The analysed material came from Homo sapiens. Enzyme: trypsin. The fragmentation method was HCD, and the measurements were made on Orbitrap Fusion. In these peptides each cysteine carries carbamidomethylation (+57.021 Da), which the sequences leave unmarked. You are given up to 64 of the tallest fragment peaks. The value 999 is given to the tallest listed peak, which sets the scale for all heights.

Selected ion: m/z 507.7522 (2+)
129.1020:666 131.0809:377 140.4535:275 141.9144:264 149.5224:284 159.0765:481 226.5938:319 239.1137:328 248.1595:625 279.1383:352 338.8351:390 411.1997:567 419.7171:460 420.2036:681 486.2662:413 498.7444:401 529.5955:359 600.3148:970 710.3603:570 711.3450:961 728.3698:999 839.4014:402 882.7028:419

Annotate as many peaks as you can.
y2 = 248.1595 | y4 = 486.2662 | y5 = 600.3148 | y6 = 728.3698 | b2 = 159.0765 | y1-H2O = 129.1020 | y6-H2O = 710.3603 | y6-NH3 = 711.3450 | y7-NH3 = 839.4014 | y7-H2O++ = 419.7171 | y7-NH3++ = 420.2036 | a2 = 131.0809 | p-H2O++ = 498.7444 | internal-TH = 239.1137

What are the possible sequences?
TGQQNTHTK (confidence 0.99)